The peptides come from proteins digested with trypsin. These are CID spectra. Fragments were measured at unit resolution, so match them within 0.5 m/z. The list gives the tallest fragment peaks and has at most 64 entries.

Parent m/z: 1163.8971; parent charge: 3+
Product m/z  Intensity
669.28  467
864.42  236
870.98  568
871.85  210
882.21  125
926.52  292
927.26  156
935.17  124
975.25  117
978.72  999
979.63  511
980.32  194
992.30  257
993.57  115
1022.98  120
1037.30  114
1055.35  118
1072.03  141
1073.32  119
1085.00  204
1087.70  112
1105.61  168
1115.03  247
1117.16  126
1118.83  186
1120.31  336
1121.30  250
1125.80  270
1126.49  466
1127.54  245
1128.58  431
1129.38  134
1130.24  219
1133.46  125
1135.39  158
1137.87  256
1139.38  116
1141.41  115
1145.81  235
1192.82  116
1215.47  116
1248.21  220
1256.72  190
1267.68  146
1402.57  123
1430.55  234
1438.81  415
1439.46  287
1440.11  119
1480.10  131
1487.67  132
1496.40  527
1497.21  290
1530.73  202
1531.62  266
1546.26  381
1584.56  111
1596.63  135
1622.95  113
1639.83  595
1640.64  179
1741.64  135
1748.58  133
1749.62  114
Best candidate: IPSTVDSNYQQSSVNQPVNAMSSQAAN[Deamidated]ARPTPK selected as M+1
Match probability: 0.90
Formula: C145H234N44O54S
Monoisotopic mass: 3487.6638 Da
Explained intensity: 33%
Cleavages seen: 14 of 32
Observed mass: 3488.669 Da (M+1 peak)
Order taken from the database: I1-P2, T4-V5, S7-Y9, S13-N15, P17-N19, A20-S22, S23-Q24, A25-N27, A28-K33
Peak assignments: y31^2+ (1639.83), y17^2+ (870.98), y28^2+ (1496.40), y6 (669.28), y22^2+ (1128.58), y27^2+ (1438.81), y9 (926.52), y14 (1430.55), y21^2+ (1085.00), y24^2+ (1256.72), b10 (1105.61), y30^2+ (1596.63), b16 (1748.58), y18^2+ (935.17), y23^2+ (1192.82), b11-H2O (1215.47), y11 (1141.41), b16 13C (1749.62)